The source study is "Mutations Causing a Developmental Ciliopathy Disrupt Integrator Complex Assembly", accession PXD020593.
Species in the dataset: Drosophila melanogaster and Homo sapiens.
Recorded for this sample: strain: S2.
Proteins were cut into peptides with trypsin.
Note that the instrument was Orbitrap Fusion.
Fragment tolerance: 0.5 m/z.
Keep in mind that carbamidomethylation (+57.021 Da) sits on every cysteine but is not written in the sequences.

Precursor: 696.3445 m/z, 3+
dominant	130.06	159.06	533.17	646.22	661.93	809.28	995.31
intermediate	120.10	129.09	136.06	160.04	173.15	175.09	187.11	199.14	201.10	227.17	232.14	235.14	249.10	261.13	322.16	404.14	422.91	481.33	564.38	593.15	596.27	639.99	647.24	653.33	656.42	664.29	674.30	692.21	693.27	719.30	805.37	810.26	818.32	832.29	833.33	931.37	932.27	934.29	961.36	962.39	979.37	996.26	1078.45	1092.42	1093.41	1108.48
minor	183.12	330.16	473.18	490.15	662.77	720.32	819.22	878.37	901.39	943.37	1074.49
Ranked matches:
1) HPLMNVWTLWYLENDR (very strong)
Precursor mass error: +1.1 ppm
Bond coverage: 11 of 15
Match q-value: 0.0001
Protein's organism: Drosophila melanogaster
Neutral mass: 2086.012 Da
Peaks accounted for: 159.06 immonium W; 809.28 y6+; 646.22 y5+; 995.31 y7+; 533.17 y4+; 961.36 b8-H2O+; 692.21 b6+; 136.06 immonium Y; 175.09 y1+; 996.26 y7+ isotope; 1092.42 b9+; 810.26 y6+ isotope; 664.29 a6+; 647.24 y5+ isotope; 979.37 b8+; 593.15 b5+; 404.14 y3+; 962.39 b8-H2O+ isotope; 481.33 b8-H2O++; 1108.48 y8+; 674.30 b6-H2O+; 693.27 b6+ isotope; 639.99 b10++; 1093.41 b9+ isotope; 235.14 b2+; 1074.49 b9-H2O+; 878.37 b7+; 490.15 b8++